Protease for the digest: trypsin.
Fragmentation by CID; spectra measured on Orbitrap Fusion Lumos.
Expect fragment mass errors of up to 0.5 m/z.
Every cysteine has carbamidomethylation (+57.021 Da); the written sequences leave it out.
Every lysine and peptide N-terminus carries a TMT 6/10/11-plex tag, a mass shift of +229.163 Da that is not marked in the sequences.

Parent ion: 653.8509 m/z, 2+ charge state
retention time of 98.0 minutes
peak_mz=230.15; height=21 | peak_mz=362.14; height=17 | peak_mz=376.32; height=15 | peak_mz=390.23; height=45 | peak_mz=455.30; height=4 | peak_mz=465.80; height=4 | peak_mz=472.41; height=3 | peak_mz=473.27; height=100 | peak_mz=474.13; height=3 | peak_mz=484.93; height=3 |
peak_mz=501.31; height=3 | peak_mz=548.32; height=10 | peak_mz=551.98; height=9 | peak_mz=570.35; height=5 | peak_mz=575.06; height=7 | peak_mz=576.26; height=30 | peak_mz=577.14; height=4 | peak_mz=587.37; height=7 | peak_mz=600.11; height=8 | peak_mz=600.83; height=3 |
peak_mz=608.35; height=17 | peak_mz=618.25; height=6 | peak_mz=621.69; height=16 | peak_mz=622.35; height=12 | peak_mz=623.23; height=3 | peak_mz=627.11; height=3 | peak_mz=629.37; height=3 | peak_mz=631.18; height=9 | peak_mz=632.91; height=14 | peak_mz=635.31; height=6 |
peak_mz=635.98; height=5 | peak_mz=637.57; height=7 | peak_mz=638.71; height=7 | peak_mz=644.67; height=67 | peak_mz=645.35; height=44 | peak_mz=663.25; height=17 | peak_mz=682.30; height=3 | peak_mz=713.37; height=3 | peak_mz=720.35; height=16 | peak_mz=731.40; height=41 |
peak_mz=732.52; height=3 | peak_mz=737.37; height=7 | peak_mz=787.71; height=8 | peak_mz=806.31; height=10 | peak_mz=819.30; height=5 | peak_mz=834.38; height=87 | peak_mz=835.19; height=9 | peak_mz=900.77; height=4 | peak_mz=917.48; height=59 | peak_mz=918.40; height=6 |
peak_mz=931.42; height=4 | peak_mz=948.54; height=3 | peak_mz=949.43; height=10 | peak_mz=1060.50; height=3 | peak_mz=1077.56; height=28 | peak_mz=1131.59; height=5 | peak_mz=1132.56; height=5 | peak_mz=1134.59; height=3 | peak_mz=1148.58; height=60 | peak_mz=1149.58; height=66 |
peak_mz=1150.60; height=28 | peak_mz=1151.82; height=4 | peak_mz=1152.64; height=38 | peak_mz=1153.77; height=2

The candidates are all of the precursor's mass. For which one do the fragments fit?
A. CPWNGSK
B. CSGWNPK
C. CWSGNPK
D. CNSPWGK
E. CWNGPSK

Candidate C. Matched b and y ion counts: 5 for A, 8 for B, 12 for C, 4 for D and 6 for E.

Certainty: 0.99
Fragment ions:
  376.32 y1
  473.27 y2
  587.37 y3
  731.40 y5
  917.48 y6
  390.23 b1
  576.26 b2
  663.25 b3
  720.35 b4
  834.38 b5
  931.42 b6
  455.30 y2-H2O
  570.35 y3-NH3
  713.37 y5-H2O
  362.14 a1
  548.32 a2
  635.31 a3
  644.67 precursor-H2O++
  474.13 y2 13C
  577.14 b2 13C
  732.52 y5 13C
  835.19 b5 13C
  918.40 y6 13C